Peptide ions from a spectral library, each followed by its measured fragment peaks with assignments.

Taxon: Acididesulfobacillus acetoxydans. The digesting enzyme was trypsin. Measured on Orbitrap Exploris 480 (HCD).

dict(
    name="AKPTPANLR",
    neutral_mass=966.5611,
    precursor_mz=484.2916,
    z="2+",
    ions=[(110.072,4.3),(112.088,1.2,"imm(R-NH3)"),(120.081,6.3),(129.103,87.6),(130.066,2.0),(130.087,1.5),(136.077,1.9),(141.103,4.8),(147.114,2.4),(155.119,2.0),(159.094,1.9),(159.114,1.9),(171.114,12.3,"int. PT-CO"),(175.120,6.4,"y1"),(177.103,10.8),(183.114,3.2,"b2-NH3"),(186.125,1.4),(199.109,15.4,"int. PT"),(200.140,10.8,"b2"),(205.099,3.0),(242.188,2.1),(243.111,2.6),(246.157,6.4),(285.673,13.1,"y5++"),(288.206,2.8,"y2"),(336.198,2.3,"y6++"),(341.190,1.6),(355.201,1.5),(371.203,3.6),(375.720,2.2,"y7-H2O++"),(382.173,2.6),(384.724,15.1,"y7++"),(384.782,1.2),(399.196,4.3),(448.774,3.7,"y8++"),(456.308,1.6),(467.262,3.7),(473.283,2.1,"y4"),(475.234,2.3),(553.314,2.0,"y5-NH3"),(570.339,50.9,"y5"),(570.456,1.6),(575.766,2.4),(589.300,1.2),(610.760,1.3),(611.266,1.4),(659.800,1.4),(660.290,1.5),(668.795,3.4),(669.312,4.3),(671.388,8.2,"y6"),(681.373,4.1),(693.441,1.2),(711.457,1.3),(724.416,2.2),(726.357,4.4),(736.335,1.5),(750.431,4.7,"y7-H2O"),(751.425,2.9),(762.403,5.7),(768.440,100.0,"y7"),(780.375,1.2),(797.398,3.1),(810.505,1.3)]
)
Posterior probability: 99%